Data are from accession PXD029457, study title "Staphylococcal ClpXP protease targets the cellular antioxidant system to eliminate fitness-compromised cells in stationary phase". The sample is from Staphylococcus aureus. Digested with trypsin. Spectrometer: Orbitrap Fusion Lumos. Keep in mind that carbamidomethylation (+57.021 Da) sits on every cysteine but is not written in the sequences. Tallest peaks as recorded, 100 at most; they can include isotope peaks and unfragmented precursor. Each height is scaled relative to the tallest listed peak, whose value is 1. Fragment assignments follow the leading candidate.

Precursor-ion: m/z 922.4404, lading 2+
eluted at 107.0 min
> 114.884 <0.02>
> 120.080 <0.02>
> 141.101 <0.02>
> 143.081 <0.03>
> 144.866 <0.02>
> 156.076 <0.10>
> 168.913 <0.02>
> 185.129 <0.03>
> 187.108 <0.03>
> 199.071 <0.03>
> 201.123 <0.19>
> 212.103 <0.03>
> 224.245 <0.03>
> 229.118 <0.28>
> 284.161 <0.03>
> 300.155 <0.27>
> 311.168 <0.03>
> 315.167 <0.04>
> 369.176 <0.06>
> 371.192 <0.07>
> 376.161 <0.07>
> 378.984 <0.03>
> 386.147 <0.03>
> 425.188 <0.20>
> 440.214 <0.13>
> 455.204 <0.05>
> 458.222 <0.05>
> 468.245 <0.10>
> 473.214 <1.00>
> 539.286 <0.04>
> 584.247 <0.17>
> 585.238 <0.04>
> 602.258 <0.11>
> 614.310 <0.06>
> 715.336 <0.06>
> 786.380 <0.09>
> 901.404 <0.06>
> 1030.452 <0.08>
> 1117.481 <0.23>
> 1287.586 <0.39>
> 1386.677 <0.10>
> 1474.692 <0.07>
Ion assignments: y4 at 473.214, y12 at 1287.586, b2 at 229.118, b3 at 300.155, y10 at 1117.481, a2 at 201.123, y5-H2O at 584.247, b5-H2O at 440.214, y5 at 602.258, y1 at 156.076, y7 at 786.380, y9 at 1030.452, b4 at 371.192, y3 at 376.161, b7 at 614.310, y8 at 901.404, y6 at 715.336, y4-H2O at 455.204, b5 at 458.222, b6-H2O at 539.286, int ASVG at 315.167, int IA at 185.129, int AA at 143.081, int SV at 187.108
Suggested sequence: DIAASVGISEDALEPYGH (0.99)
Formula: C80H122N20O30
Precursor error: +1.4 ppm
Explained intensity: 80%
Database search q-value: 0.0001
Protein: Formate--tetrahydrofolate ligase (fhs, Q99TD2)
Observed mass: 1842.866 Da
Termini: one end was not made by the enzyme
Residues whose order the peaks leave open: D1-I2, Y16-G17